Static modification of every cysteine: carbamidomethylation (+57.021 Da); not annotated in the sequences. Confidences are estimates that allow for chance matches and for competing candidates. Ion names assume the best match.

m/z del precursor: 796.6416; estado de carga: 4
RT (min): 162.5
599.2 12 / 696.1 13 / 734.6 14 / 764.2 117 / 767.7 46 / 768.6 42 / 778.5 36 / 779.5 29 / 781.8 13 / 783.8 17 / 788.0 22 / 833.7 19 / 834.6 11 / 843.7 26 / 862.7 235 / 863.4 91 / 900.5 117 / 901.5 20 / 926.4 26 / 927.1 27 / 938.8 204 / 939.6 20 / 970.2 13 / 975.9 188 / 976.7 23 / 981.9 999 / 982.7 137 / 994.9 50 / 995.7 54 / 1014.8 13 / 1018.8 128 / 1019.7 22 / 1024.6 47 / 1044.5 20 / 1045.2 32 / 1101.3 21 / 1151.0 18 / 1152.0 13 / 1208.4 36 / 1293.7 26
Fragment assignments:
ion	m/z
y6	764.2
y7	863.4
y15^2	926.4
y16^2	994.9
y18^2	1101.3
y22^3	862.7
y23^3	900.5
y24^3	938.8
y25^3	981.9
y25-18^3 or y25-17^3	975.9
Top candidate: IQEDIGLDVLVHGEFER(+10)NDMVEFFGEK(+8), confident
PTMs: a heavy SILAC label on R17 and a heavy SILAC label on K27 | Formula: C129[13C]12H213N29[15N]6O46S | Theoretical neutral mass: 3182.5349 Da | Share of listed intensity explained: 68% | Bonds covered: 9 of 26 | Protein: 5-methyltetrahydropteroyltriglutamate--homocysteine methyltransferase (metE, A6QE38) | Location: 460-486 | Organism: Staphylococcus aureus | Precursor neutral mass: 3182.537 Da | Residues the ladder does not order: I1-Q2, G6-V9, L10-V11, G13-M20, E22-K27

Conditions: Species: Staphylococcus aureus subsp. aureus str. Newman. For digestion, trypsin was used. Fragmented using CID. Expect fragment mass errors of up to 0.5 m/z.